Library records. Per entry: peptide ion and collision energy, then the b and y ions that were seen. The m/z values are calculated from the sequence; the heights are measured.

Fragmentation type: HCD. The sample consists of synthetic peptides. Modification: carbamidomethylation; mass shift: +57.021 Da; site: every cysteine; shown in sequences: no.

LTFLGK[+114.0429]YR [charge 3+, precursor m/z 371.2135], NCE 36
175.119	33	y1
215.139	10	b2
290.664	4	y3²⁺
338.182	32	y2
580.320	62	y3
637.342	100	y4
750.426	58	y5

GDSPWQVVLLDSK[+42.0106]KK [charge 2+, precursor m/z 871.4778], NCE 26
147.113	6	y1
275.208	4	y2
357.140	3	b4
445.313	3	y3
532.345	23	y4
543.220	7	b5
600.372	1	y10²⁺
647.372	24	y5
671.278	11	b6
693.411	3	y11²⁺
741.938	100	y12²⁺
760.456	31	y6
770.347	22	b7
785.454	87	y13²⁺
842.967	2	y14²⁺
869.415	14	b8
873.540	53	y7
972.609	77	y8
982.499	11	b9
1071.677	48	y9
1095.583	7	b10
1199.736	24	y10
1210.610	3	b11
1385.815	8	y11
1482.868	2	y12

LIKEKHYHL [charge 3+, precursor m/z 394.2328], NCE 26
132.102	8	y1
227.175	7	b2
269.161	13	y2
285.145	10	y4²⁺
306.708	1	b5²⁺
349.193	4	y5²⁺
413.714	4	y6²⁺
432.224	9	y3
477.761	100	y7²⁺
484.313	5	b4
525.298	15	b8²⁺
534.303	80	y8²⁺
569.283	10	y4
612.408	1	b5
697.378	7	y5
826.421	18	y6
912.530	1	b7
954.516	3	y7

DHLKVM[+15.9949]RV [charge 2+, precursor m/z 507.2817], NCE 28
253.093	100	b2
366.177	38	b3
421.223	7	y3
448.742	18	b7²⁺
449.768	64	y7²⁺
520.291	24	y4
648.386	55	y5
761.470	56	y6

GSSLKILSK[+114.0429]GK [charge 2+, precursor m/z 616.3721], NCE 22
147.113	17	y1
204.134	21	y2
345.177	27	b4
444.287	20	y7²⁺
446.272	22	y3
473.272	29	b5
500.829	23	y8²⁺
533.304	61	y4
544.345	28	y9²⁺
586.356	71	b6
587.861	39	y10²⁺
646.388	86	y5
699.440	53	b7
759.472	100	y6
786.472	25	b8
887.567	58	y7
1028.610	39	b9

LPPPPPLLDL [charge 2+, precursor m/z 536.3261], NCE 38
132.102	55	y1
211.144	24	b2
247.129	64	y2
308.197	26	b3
405.250	55	b4
502.302	100	b5
599.355	16	b6
667.403	12	y6
712.439	47	b7
764.455	8	y7
825.523	9	b8

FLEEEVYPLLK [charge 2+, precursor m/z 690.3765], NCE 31
147.113	50	y1
260.197	17	y2
261.160	75	b2
390.202	21	b3
470.334	83	y4
633.397	63	y5
732.465	27	y6
861.508	46	y7
990.551	56	y8
1119.593	100	y9
1232.677	12	y10

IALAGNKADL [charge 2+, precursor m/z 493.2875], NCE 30
132.102	31	y1
185.128	100	b2
247.129	7	y2
298.213	25	b3
369.250	3	b4
401.227	10	y8²⁺
427.740	2	b9²⁺
436.745	2	y9²⁺
446.261	8	y4
560.304	7	y5
617.325	55	y6
688.362	59	y7
739.446	4	b8
801.446	46	y8
854.473	7	b9
872.484	26	y9

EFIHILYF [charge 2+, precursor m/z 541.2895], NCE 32
166.086	100	y1
329.150	28	y2
527.261	52	b4
640.345	48	b5
753.429	35	b6

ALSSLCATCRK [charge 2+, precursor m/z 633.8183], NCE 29
147.113	9	y1
185.128	26	b2
272.160	15	b3
359.193	8	b4
454.726	10	y7²⁺
463.245	7	y3
498.242	22	y8²⁺
541.758	100	y9²⁺
598.300	21	y10²⁺
635.329	27	y5
795.360	77	y6
908.444	25	y7
995.476	24	y8
1082.508	68	y9

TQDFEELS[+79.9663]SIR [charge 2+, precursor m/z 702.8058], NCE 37
175.119	100	y1
230.114	57	b2
288.203	37	y2
345.140	51	b3

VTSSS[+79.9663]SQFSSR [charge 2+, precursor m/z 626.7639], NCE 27
175.119	8	y1
201.123	80	b2
262.151	13	y2
288.155	2	b3
312.659	2	y5²⁺
349.183	44	y3
375.187	2	b4
483.190	6	y8²⁺
496.251	40	y4
526.706	36	y9²⁺
577.230	50	y10²⁺
624.310	17	y5
711.342	29	y6
757.276	3	b7
878.340	26	y7
965.372	23	y8
1052.404	100	y9
1153.452	17	y10